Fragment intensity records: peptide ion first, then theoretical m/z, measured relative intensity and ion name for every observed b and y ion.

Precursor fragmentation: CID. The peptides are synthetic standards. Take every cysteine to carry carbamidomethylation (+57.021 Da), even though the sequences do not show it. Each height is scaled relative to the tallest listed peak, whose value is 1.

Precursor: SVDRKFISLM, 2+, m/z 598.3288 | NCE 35
- mz = 187.108, rel_int = 0.05, annotation = b2
- mz = 263.142, rel_int = 0.27, annotation = y2
- mz = 302.135, rel_int = 0.05, annotation = b3
- mz = 350.174, rel_int = 0.11, annotation = y3
- mz = 367.203, rel_int = 0.03, annotation = b6++
- mz = 423.745, rel_int = 0.25, annotation = b7++
- mz = 447.765, rel_int = 0.42, annotation = y7++
- mz = 458.236, rel_int = 0.22, annotation = b4
- mz = 463.258, rel_int = 0.07, annotation = y4
- mz = 467.261, rel_int = 0.21, annotation = b8++
- mz = 505.279, rel_int = 0.20, annotation = y8++
- mz = 523.803, rel_int = 0.97, annotation = b9++
- mz = 586.331, rel_int = 0.26, annotation = b5
- mz = 610.327, rel_int = 0.02, annotation = y5
- mz = 733.399, rel_int = 0.30, annotation = b6
- mz = 738.422, rel_int = 0.05, annotation = y6
- mz = 846.483, rel_int = 1.00, annotation = b7
- mz = 894.523, rel_int = 0.05, annotation = y7
- mz = 933.515, rel_int = 0.27, annotation = b8
- mz = 1009.550, rel_int = 0.07, annotation = y8
- mz = 1046.599, rel_int = 0.05, annotation = b9

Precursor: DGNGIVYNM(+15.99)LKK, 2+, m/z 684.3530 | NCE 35
- mz = 275.208, rel_int = 0.03, annotation = y2
- mz = 287.099, rel_int = 0.01, annotation = b3
- mz = 344.120, rel_int = 0.14, annotation = b4
- mz = 388.292, rel_int = 0.02, annotation = y3
- mz = 456.255, rel_int = 0.02, annotation = y7++
- mz = 457.204, rel_int = 0.07, annotation = b5
- mz = 512.797, rel_int = 0.03, annotation = y8++
- mz = 535.327, rel_int = 0.04, annotation = y4
- mz = 541.307, rel_int = 0.14, annotation = y9++
- mz = 556.273, rel_int = 0.05, annotation = b6
- mz = 611.300, rel_int = 0.01, annotation = b11++
- mz = 626.840, rel_int = 0.91, annotation = y11++
- mz = 649.370, rel_int = 0.19, annotation = y5
- mz = 719.336, rel_int = 0.02, annotation = b7
- mz = 812.433, rel_int = 0.57, annotation = y6
- mz = 833.379, rel_int = 0.01, annotation = b8
- mz = 911.502, rel_int = 1.00, annotation = y7
- mz = 980.414, rel_int = 0.02, annotation = b9
- mz = 1024.586, rel_int = 0.09, annotation = y8
- mz = 1081.607, rel_int = 0.07, annotation = y9
- mz = 1093.498, rel_int = 0.02, annotation = b10
- mz = 1195.650, rel_int = 0.01, annotation = y10
- mz = 1221.593, rel_int = 0.03, annotation = b11
- mz = 1252.672, rel_int = 0.01, annotation = y11

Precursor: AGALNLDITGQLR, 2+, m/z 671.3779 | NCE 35
- mz = 200.103, rel_int = 0.02, annotation = b3
- mz = 288.203, rel_int = 0.11, annotation = y2
- mz = 313.187, rel_int = 0.06, annotation = b4
- mz = 344.211, rel_int = 0.01, annotation = y6++
- mz = 416.262, rel_int = 0.08, annotation = y3
- mz = 427.230, rel_int = 0.10, annotation = b5
- mz = 458.267, rel_int = 0.01, annotation = y8++
- mz = 473.283, rel_int = 0.50, annotation = y4
- mz = 515.288, rel_int = 0.02, annotation = y9++
- mz = 540.314, rel_int = 0.22, annotation = b6
- mz = 571.830, rel_int = 0.07, annotation = y10++
- mz = 574.331, rel_int = 0.66, annotation = y5
- mz = 607.349, rel_int = 0.06, annotation = y11++
- mz = 655.341, rel_int = 0.16, annotation = b7
- mz = 687.415, rel_int = 0.32, annotation = y6
- mz = 768.425, rel_int = 0.19, annotation = b8
- mz = 802.442, rel_int = 1.00, annotation = y7
- mz = 869.473, rel_int = 0.14, annotation = b9
- mz = 915.526, rel_int = 0.42, annotation = y8
- mz = 926.494, rel_int = 0.04, annotation = b10
- mz = 1029.569, rel_int = 0.45, annotation = y9
- mz = 1054.553, rel_int = 0.08, annotation = b11
- mz = 1142.653, rel_int = 0.02, annotation = y10
- mz = 1167.637, rel_int = 0.08, annotation = b12
- mz = 1213.690, rel_int = 0.01, annotation = y11
- mz = 1270.711, rel_int = 0.01, annotation = y12

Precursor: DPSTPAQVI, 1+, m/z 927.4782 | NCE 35
- mz = 300.119, rel_int = 0.01, annotation = b3
- mz = 359.229, rel_int = 0.02, annotation = y3
- mz = 401.167, rel_int = 0.02, annotation = b4
- mz = 430.266, rel_int = 0.01, annotation = y4
- mz = 498.219, rel_int = 0.01, annotation = b5
- mz = 527.319, rel_int = 0.68, annotation = y5
- mz = 569.257, rel_int = 0.04, annotation = b6
- mz = 628.366, rel_int = 0.11, annotation = y6
- mz = 697.315, rel_int = 0.32, annotation = b7
- mz = 715.398, rel_int = 0.02, annotation = y7
- mz = 796.384, rel_int = 1.00, annotation = b8
- mz = 812.451, rel_int = 0.03, annotation = y8

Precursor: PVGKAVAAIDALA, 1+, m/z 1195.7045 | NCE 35
- mz = 382.245, rel_int = 0.01, annotation = b4
- mz = 453.282, rel_int = 0.02, annotation = b5
- mz = 502.287, rel_int = 0.01, annotation = y5
- mz = 552.350, rel_int = 0.06, annotation = b6
- mz = 573.324, rel_int = 0.01, annotation = y6
- mz = 623.388, rel_int = 0.05, annotation = b7
- mz = 644.361, rel_int = 0.01, annotation = y7
- mz = 694.425, rel_int = 0.08, annotation = b8
- mz = 743.430, rel_int = 0.01, annotation = y8
- mz = 807.509, rel_int = 0.22, annotation = b9
- mz = 814.467, rel_int = 0.01, annotation = y9
- mz = 922.536, rel_int = 0.18, annotation = b10
- mz = 942.562, rel_int = 0.01, annotation = y10
- mz = 993.573, rel_int = 0.31, annotation = b11
- mz = 999.583, rel_int = 0.03, annotation = y11
- mz = 1098.652, rel_int = 0.01, annotation = y12
- mz = 1106.657, rel_int = 1.00, annotation = b12

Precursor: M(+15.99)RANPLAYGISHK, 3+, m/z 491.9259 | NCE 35
- mz = 147.113, rel_int = 0.03, annotation = y1
- mz = 186.106, rel_int = 0.01, annotation = y3++
- mz = 188.094, rel_int = 0.01, annotation = b3++
- mz = 245.116, rel_int = 0.04, annotation = b4++
- mz = 271.158, rel_int = 0.06, annotation = y5++
- mz = 284.172, rel_int = 0.06, annotation = y2
- mz = 293.642, rel_int = 0.62, annotation = b5++
- mz = 304.144, rel_int = 0.07, annotation = b2
- mz = 350.184, rel_int = 0.38, annotation = b6++
- mz = 352.690, rel_int = 0.32, annotation = y6++
- mz = 371.204, rel_int = 0.27, annotation = y3
- mz = 375.181, rel_int = 0.05, annotation = b3
- mz = 385.703, rel_int = 0.79, annotation = b7++
- mz = 388.208, rel_int = 0.19, annotation = y7++
- mz = 444.751, rel_int = 0.05, annotation = y8++
- mz = 467.234, rel_int = 0.43, annotation = b8++
- mz = 484.288, rel_int = 0.15, annotation = y4
- mz = 489.224, rel_int = 0.01, annotation = b4
- mz = 493.277, rel_int = 0.01, annotation = y9++
- mz = 495.745, rel_int = 0.02, annotation = b9++
- mz = 541.309, rel_int = 0.67, annotation = y5
- mz = 550.298, rel_int = 0.01, annotation = y10++
- mz = 552.287, rel_int = 0.02, annotation = b10++
- mz = 586.277, rel_int = 0.13, annotation = b5
- mz = 595.803, rel_int = 0.24, annotation = b11++
- mz = 664.332, rel_int = 0.12, annotation = b12++
- mz = 699.361, rel_int = 0.16, annotation = b6
- mz = 704.373, rel_int = 0.79, annotation = y6
- mz = 770.398, rel_int = 0.39, annotation = b7
- mz = 775.410, rel_int = 1.00, annotation = y7
- mz = 888.494, rel_int = 0.02, annotation = y8
- mz = 933.461, rel_int = 0.02, annotation = b8
- mz = 985.547, rel_int = 0.01, annotation = y9
- mz = 990.483, rel_int = 0.03, annotation = b9
- mz = 1103.567, rel_int = 0.01, annotation = b10
- mz = 1190.599, rel_int = 0.01, annotation = b11

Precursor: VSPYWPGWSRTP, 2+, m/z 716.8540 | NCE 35
- mz = 217.118, rel_int = 0.01, annotation = y2
- mz = 284.160, rel_int = 0.01, annotation = b3
- mz = 352.180, rel_int = 0.01, annotation = y6++
- mz = 373.219, rel_int = 0.02, annotation = y3
- mz = 400.706, rel_int = 0.01, annotation = y7++
- mz = 447.224, rel_int = 0.06, annotation = b4
- mz = 460.251, rel_int = 0.05, annotation = y4
- mz = 493.746, rel_int = 0.02, annotation = y8++
- mz = 575.277, rel_int = 0.01, annotation = y9++
- mz = 608.799, rel_int = 0.01, annotation = b10++
- mz = 623.804, rel_int = 1.00, annotation = y10++
- mz = 633.303, rel_int = 0.27, annotation = b5
- mz = 646.331, rel_int = 0.02, annotation = y5
- mz = 659.322, rel_int = 0.08, annotation = b11++
- mz = 667.320, rel_int = 0.03, annotation = y11++
- mz = 703.352, rel_int = 0.02, annotation = y6
- mz = 730.356, rel_int = 0.01, annotation = b6
- mz = 787.377, rel_int = 0.01, annotation = b7
- mz = 800.405, rel_int = 0.49, annotation = y7
- mz = 973.457, rel_int = 0.05, annotation = b8
- mz = 986.484, rel_int = 0.07, annotation = y8
- mz = 1060.489, rel_int = 0.01, annotation = b9
- mz = 1149.548, rel_int = 0.01, annotation = y9
- mz = 1216.590, rel_int = 0.02, annotation = b10
- mz = 1246.600, rel_int = 0.02, annotation = y10
- mz = 1317.637, rel_int = 0.02, annotation = b11
- mz = 1333.632, rel_int = 0.01, annotation = y11

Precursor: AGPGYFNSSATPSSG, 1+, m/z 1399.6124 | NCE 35
- mz = 446.203, rel_int = 0.02, annotation = b5
- mz = 448.204, rel_int = 0.03, annotation = y5
- mz = 519.241, rel_int = 0.01, annotation = y6
- mz = 593.272, rel_int = 0.06, annotation = b6
- mz = 606.273, rel_int = 0.01, annotation = y7
- mz = 693.305, rel_int = 0.02, annotation = y8
- mz = 707.315, rel_int = 0.09, annotation = b7
- mz = 794.347, rel_int = 0.08, annotation = b8
- mz = 807.348, rel_int = 0.11, annotation = y9
- mz = 881.379, rel_int = 0.13, annotation = b9
- mz = 952.416, rel_int = 0.20, annotation = b10
- mz = 954.416, rel_int = 0.10, annotation = y10
- mz = 1053.464, rel_int = 1.00, annotation = b11
- mz = 1117.480, rel_int = 0.02, annotation = y11
- mz = 1150.516, rel_int = 0.03, annotation = b12
- mz = 1174.501, rel_int = 0.02, annotation = y12
- mz = 1237.548, rel_int = 0.11, annotation = b13
- mz = 1271.554, rel_int = 0.74, annotation = y13
- mz = 1324.580, rel_int = 0.20, annotation = b14
- mz = 1328.575, rel_int = 0.04, annotation = y14

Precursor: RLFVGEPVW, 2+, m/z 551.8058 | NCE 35
- mz = 205.097, rel_int = 0.33, annotation = y1
- mz = 270.192, rel_int = 0.01, annotation = b2
- mz = 304.166, rel_int = 0.02, annotation = y2
- mz = 400.227, rel_int = 0.05, annotation = b7++
- mz = 401.218, rel_int = 0.68, annotation = y3
- mz = 417.261, rel_int = 0.05, annotation = b3
- mz = 449.761, rel_int = 0.10, annotation = b8++
- mz = 516.329, rel_int = 0.12, annotation = b4
- mz = 530.261, rel_int = 0.03, annotation = y4
- mz = 573.351, rel_int = 0.02, annotation = b5
- mz = 587.282, rel_int = 0.07, annotation = y5
- mz = 686.351, rel_int = 0.05, annotation = y6
- mz = 702.393, rel_int = 0.79, annotation = b6
- mz = 799.446, rel_int = 0.02, annotation = b7
- mz = 833.419, rel_int = 0.01, annotation = y7
- mz = 898.515, rel_int = 1.00, annotation = b8
- mz = 946.503, rel_int = 0.01, annotation = y8

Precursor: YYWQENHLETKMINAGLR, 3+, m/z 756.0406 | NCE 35
- mz = 288.203, rel_int = 0.01, annotation = y2
- mz = 322.198, rel_int = 0.01, annotation = y6++
- mz = 327.134, rel_int = 0.08, annotation = b2
- mz = 345.224, rel_int = 0.02, annotation = y3
- mz = 387.718, rel_int = 0.01, annotation = y7++
- mz = 416.262, rel_int = 0.02, annotation = y4
- mz = 451.766, rel_int = 0.06, annotation = y8++
- mz = 502.289, rel_int = 0.18, annotation = y9++
- mz = 511.212, rel_int = 0.01, annotation = b7++
- mz = 513.213, rel_int = 0.05, annotation = b3
- mz = 530.305, rel_int = 0.15, annotation = y5
- mz = 566.811, rel_int = 0.05, annotation = y10++
- mz = 623.353, rel_int = 0.09, annotation = y11++
- mz = 632.275, rel_int = 0.02, annotation = b9++
- mz = 641.272, rel_int = 0.09, annotation = b4
- mz = 643.389, rel_int = 0.19, annotation = y6
- mz = 682.799, rel_int = 0.03, annotation = b10++
- mz = 691.882, rel_int = 0.12, annotation = y12++
- mz = 748.904, rel_int = 0.11, annotation = y13++
- mz = 770.314, rel_int = 0.01, annotation = b5
- mz = 774.429, rel_int = 0.23, annotation = y7
- mz = 812.367, rel_int = 0.07, annotation = b12++
- mz = 813.425, rel_int = 0.25, annotation = y14++
- mz = 868.909, rel_int = 0.14, annotation = b13++
- mz = 877.454, rel_int = 0.30, annotation = y15++
- mz = 884.357, rel_int = 0.02, annotation = b6
- mz = 902.524, rel_int = 0.03, annotation = y8
- mz = 925.930, rel_int = 0.03, annotation = b14++
- mz = 970.494, rel_int = 1.00, annotation = y16++
- mz = 1003.572, rel_int = 0.06, annotation = y9
- mz = 1021.416, rel_int = 0.03, annotation = b7
- mz = 1046.501, rel_int = 0.01, annotation = b17++
- mz = 1052.026, rel_int = 0.04, annotation = y17++
- mz = 1132.614, rel_int = 0.08, annotation = y10
- mz = 1134.500, rel_int = 0.05, annotation = b8
- mz = 1245.698, rel_int = 0.02, annotation = y11
- mz = 1263.543, rel_int = 0.09, annotation = b9
- mz = 1364.591, rel_int = 0.04, annotation = b10
- mz = 1382.757, rel_int = 0.01, annotation = y12
- mz = 1492.686, rel_int = 0.01, annotation = b11

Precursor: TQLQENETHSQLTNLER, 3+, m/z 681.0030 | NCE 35
- mz = 209.126, rel_int = 0.01, annotation = y3++
- mz = 230.114, rel_int = 0.15, annotation = b2
- mz = 266.148, rel_int = 0.01, annotation = y4++
- mz = 304.162, rel_int = 0.01, annotation = y2
- mz = 316.672, rel_int = 0.01, annotation = y5++
- mz = 343.198, rel_int = 0.07, annotation = b3
- mz = 373.214, rel_int = 0.01, annotation = y6++
- mz = 417.246, rel_int = 0.01, annotation = y3
- mz = 437.243, rel_int = 0.01, annotation = y7++
- mz = 471.256, rel_int = 0.03, annotation = b4
- mz = 480.759, rel_int = 0.01, annotation = y8++
- mz = 531.289, rel_int = 0.03, annotation = y4
- mz = 541.249, rel_int = 0.01, annotation = b9++
- mz = 549.289, rel_int = 0.04, annotation = y9++
- mz = 584.765, rel_int = 0.01, annotation = b10++
- mz = 600.299, rel_int = 0.16, annotation = b5
- mz = 632.336, rel_int = 0.09, annotation = y5
- mz = 648.794, rel_int = 0.03, annotation = b11++
- mz = 705.336, rel_int = 0.03, annotation = b12++
- mz = 714.342, rel_int = 0.01, annotation = b6
- mz = 721.355, rel_int = 0.19, annotation = y12++
- mz = 745.420, rel_int = 0.06, annotation = y6
- mz = 755.860, rel_int = 0.01, annotation = b13++
- mz = 785.876, rel_int = 0.40, annotation = y13++
- mz = 812.882, rel_int = 0.01, annotation = b14++
- mz = 843.384, rel_int = 0.02, annotation = b7
- mz = 849.906, rel_int = 0.59, annotation = y14++
- mz = 869.424, rel_int = 0.01, annotation = b15++
- mz = 873.479, rel_int = 0.02, annotation = y7
- mz = 906.448, rel_int = 1.00, annotation = y15++
- mz = 933.945, rel_int = 0.01, annotation = b16++
- mz = 944.432, rel_int = 0.01, annotation = b8
- mz = 960.511, rel_int = 0.03, annotation = y8
- mz = 970.477, rel_int = 0.01, annotation = y16++
- mz = 1081.491, rel_int = 0.01, annotation = b9
- mz = 1097.570, rel_int = 0.01, annotation = y9
- mz = 1168.523, rel_int = 0.01, annotation = b10
- mz = 1198.617, rel_int = 0.01, annotation = y10
- mz = 1296.582, rel_int = 0.01, annotation = b11
- mz = 1327.660, rel_int = 0.01, annotation = y11
- mz = 1409.666, rel_int = 0.01, annotation = b12
- mz = 1441.703, rel_int = 0.01, annotation = y12
- mz = 1510.713, rel_int = 0.01, annotation = b13
- mz = 1570.746, rel_int = 0.01, annotation = y13

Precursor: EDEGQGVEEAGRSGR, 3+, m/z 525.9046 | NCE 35
- mz = 175.119, rel_int = 0.01, annotation = y1
- mz = 232.140, rel_int = 0.01, annotation = y2
- mz = 238.140, rel_int = 0.01, annotation = y4++
- mz = 245.077, rel_int = 0.01, annotation = b2
- mz = 266.651, rel_int = 0.02, annotation = y5++
- mz = 302.170, rel_int = 0.02, annotation = y6++
- mz = 319.172, rel_int = 0.01, annotation = y3
- mz = 366.691, rel_int = 0.05, annotation = y7++
- mz = 374.119, rel_int = 0.01, annotation = b3
- mz = 431.212, rel_int = 0.47, annotation = y8++
- mz = 480.746, rel_int = 0.05, annotation = y9++
- mz = 509.257, rel_int = 1.00, annotation = y10++
- mz = 532.295, rel_int = 0.01, annotation = y5
- mz = 559.199, rel_int = 0.01, annotation = b5
- mz = 573.286, rel_int = 0.04, annotation = y11++
- mz = 601.797, rel_int = 0.13, annotation = y12++
- mz = 603.332, rel_int = 0.01, annotation = y6
- mz = 616.221, rel_int = 0.01, annotation = b6
- mz = 629.271, rel_int = 0.01, annotation = b12++
- mz = 666.319, rel_int = 0.07, annotation = y13++
- mz = 715.289, rel_int = 0.01, annotation = b7
- mz = 723.832, rel_int = 0.01, annotation = y14++
- mz = 844.332, rel_int = 0.01, annotation = b8
- mz = 973.375, rel_int = 0.01, annotation = b9
- mz = 1044.412, rel_int = 0.01, annotation = b10